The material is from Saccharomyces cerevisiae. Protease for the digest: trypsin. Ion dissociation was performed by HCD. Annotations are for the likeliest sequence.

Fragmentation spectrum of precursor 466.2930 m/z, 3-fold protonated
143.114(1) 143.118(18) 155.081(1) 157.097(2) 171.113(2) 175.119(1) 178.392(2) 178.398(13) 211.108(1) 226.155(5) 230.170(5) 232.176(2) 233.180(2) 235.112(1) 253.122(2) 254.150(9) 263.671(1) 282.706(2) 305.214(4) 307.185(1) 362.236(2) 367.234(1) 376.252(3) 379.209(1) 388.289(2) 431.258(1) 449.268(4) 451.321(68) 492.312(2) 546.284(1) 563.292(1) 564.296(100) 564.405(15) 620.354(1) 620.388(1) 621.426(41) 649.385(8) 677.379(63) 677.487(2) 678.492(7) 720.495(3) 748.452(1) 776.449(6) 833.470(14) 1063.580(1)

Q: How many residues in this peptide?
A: 8 residues in total.

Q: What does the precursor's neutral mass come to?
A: 1395.857 Da, found by subtracting 1.00728 from the m/z and multiplying the difference by 3.

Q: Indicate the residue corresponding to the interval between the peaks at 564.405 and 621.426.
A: Observed difference: 57.021. Matching residue: glycine (G). Residue mass: 57.021.

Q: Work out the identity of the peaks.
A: y1+ 451.321, y2+ 564.405, y2++ 282.706, y3+ 621.426, y4+ 720.495, b1+ 362.236, b2+ 449.268, b3+ 564.296, b4+ 677.379, b5+ 776.449, b6+ 833.470, b2-H2O+ 431.258, b3-H2O+ 546.284, a4+ 649.385, a5+ 748.452, GL-CO internal 143.118, VG internal 157.097, GL internal 171.113, tag ion 305.214

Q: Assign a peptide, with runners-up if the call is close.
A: (tmtpro)-GSDLVGLK(tmtpro)
Certainty: 99%